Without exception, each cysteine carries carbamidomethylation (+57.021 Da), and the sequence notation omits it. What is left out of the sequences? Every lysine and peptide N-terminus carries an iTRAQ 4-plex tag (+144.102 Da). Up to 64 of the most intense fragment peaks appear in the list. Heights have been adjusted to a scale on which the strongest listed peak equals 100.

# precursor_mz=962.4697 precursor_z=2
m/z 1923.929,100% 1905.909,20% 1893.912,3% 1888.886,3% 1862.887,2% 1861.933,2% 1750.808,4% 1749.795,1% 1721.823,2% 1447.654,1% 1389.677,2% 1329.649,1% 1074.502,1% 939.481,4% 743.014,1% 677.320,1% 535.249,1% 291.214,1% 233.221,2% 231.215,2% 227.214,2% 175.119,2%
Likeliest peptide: unknown

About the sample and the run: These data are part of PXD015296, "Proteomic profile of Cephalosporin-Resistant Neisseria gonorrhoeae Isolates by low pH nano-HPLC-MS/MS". Source organism: Neisseria gonorrhoeae. Conditions of this sample: material: cells; medium: GC agar; time: 20 h growth; extract: whole-cell lysate, tryptic peptides; itraq channels: reference strain ATCC 49226 (114) and three cephalosporin-resistant clinical isolates (115, 116, 117). Protein digestion was performed with trypsin. For these measurements the instrument was Q Exactive.